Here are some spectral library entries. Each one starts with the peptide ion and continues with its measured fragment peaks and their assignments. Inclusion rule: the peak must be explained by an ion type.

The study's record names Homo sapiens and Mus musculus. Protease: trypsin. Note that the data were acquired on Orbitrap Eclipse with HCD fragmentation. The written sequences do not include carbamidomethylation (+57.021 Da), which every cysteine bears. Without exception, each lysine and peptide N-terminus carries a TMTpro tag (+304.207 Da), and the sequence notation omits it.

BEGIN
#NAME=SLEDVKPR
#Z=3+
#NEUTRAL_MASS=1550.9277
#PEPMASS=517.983
mz | Int. | Ion
305.21 | 100 | tag ion
749.40 | 63 | b4
402.28 | 45 | y4++
272.17 | 43 | y2
175.12 | 37 | y1
255.15 | 35 | y2-NH3
392.25 | 21 | b1
634.37 | 15 | b3
505.33 | 14 | b2
803.54 | 13 | y4
1047.61 | 11 | y6
459.79 | 10 | y5++
158.09 | 10 | y1-NH3
848.47 | 8 | b5
END
Confidence: very strong

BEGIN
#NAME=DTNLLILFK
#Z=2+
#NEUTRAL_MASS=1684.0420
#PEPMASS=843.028
mz | Int. | Ion
861.50 | 100 | b5
748.42 | 93 | b4
974.58 | 64 | b6
635.33 | 60 | b3
451.32 | 52 | y1
711.47 | 36 | y3
305.21 | 36 | tag ion
720.42 | 35 | a4
420.24 | 32 | b1
598.39 | 31 | y2
824.56 | 19 | y4
120.08 | 18 | imm F
1087.67 | 18 | b7
833.51 | 16 | a5
521.29 | 10 | b2
607.34 | 9 | a3
937.64 | 8 | y5
227.18 | 8 | int(LL)
341.22 | 6 | int(NLL)
216.10 | 6 | int(TN)
END
Confidence: very strong